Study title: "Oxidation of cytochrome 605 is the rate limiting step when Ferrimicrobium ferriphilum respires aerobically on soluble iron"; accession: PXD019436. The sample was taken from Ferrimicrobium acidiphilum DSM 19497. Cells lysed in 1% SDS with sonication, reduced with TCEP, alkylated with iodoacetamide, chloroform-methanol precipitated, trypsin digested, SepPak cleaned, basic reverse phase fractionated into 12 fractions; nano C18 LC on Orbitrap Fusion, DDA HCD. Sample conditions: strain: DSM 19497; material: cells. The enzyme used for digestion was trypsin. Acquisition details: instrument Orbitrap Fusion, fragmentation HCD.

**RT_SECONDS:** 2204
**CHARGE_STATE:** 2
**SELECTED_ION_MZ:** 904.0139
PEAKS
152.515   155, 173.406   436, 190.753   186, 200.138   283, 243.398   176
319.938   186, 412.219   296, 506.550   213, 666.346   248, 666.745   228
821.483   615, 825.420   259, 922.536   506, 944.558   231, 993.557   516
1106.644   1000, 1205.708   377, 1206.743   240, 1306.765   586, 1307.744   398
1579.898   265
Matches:
* QVTTATVIATPSTLYIK (90%)
Formula: C82H139N19O26
Intensity explained: 60%
Backbone bonds with an ion: 7 of 16
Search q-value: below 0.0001
Protein's organism: Ferrimicrobium acidiphilum
Measured neutral mass: 1806.013 Da
Order not fixed by the main ion series: Q1-V2, T3-A5, P11-K17
Ions assigned:
m/z 200.138: a2
m/z 412.219: b4-H2O
m/z 821.483: y7
m/z 922.536: y8
m/z 993.557: y9
m/z 1106.644: y10
m/z 1205.708: y11
m/z 1306.765: y12
m/z 1579.898: y15